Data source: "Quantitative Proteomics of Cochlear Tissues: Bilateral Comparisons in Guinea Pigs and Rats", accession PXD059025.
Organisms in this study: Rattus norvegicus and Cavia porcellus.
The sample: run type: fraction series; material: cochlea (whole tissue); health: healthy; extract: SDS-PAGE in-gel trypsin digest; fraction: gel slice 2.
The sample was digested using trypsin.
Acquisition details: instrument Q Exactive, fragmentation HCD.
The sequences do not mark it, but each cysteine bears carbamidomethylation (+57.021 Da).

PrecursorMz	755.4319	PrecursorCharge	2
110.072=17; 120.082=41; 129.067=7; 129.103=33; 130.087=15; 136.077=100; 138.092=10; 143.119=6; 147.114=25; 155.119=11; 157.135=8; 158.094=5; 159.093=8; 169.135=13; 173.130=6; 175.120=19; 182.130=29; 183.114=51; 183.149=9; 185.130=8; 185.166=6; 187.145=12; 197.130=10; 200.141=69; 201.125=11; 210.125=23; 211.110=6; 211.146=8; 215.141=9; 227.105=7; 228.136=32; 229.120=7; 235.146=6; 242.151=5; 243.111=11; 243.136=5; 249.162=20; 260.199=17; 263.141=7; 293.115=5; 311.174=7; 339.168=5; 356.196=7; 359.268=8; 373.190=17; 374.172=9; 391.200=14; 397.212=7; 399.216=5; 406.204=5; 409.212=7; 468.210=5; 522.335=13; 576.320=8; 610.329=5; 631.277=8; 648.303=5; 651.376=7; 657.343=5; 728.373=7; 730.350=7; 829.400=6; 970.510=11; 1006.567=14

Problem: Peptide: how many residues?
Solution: Peptide length = 13 residues.

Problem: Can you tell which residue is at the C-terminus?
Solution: K, that is, lysine.

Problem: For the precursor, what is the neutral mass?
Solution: The value is 1508.849 Da, the product of (m/z − 1.00728) and 2.

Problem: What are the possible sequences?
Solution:
1) QVYIGNALEYVLK 0.99

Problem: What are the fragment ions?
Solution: 147.11 [y1], 260.20 [y2], 359.27 [y3], 522.34 [y4], 651.38 [y5], 1006.57 [y9], 228.14 [b2], 391.20 [b3], 129.10 [y1-H2O], 130.09 [y1-NH3], 210.13 [b2-H2O], 211.11 [b2-NH3], 373.19 [b3-H2O], 374.17 [b3-NH3], 657.34 [b6-H2O], 728.37 [b7-H2O], 970.51 [b9-H2O], 200.14 [a2], 157.14 [int. AL-CO], 185.13 [int. AL], 215.14 [int. LE-CO], 235.15 [int. VY-CO], 243.11 [int. GNA], 243.14 [int. LE], 263.14 [int. VY], 293.12 [int. EY], 356.20 [int. IGNA], 136.08 [imm. Y]

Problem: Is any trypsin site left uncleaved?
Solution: Count: 0.

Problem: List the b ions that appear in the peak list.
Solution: b2 and b3.

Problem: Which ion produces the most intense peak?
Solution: The peak at m/z 136.077 comes from imm. Y, that is, the immonium ion of tyrosine.